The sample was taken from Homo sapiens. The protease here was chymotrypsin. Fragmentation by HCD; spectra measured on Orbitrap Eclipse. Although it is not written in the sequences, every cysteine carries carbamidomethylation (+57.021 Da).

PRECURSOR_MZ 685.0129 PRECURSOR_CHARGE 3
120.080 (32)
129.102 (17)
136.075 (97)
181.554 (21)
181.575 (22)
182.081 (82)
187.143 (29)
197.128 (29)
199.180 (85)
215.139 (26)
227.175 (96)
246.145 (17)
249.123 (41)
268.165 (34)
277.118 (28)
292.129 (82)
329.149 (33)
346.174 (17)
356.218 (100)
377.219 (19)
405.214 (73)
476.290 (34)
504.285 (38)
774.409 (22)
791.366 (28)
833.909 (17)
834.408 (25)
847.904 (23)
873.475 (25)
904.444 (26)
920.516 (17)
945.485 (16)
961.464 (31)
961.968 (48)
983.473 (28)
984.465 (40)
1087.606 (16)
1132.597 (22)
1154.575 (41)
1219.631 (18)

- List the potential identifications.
  YGENIKESPDYERIINL [0.99]

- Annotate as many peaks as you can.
  246.145 = y2, 920.516 = y7, 1132.597 = y9, 1219.631 = y10, 945.485 = y16^2, 834.408 = b7, 791.366 = b13^2, 847.904 = b14^2, 904.444 = b15^2, 961.464 = b16^2, 136.075 = immonium Y, 961.968 = b16^2 iso1

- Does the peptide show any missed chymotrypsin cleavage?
  2, located after Y1 and Y11.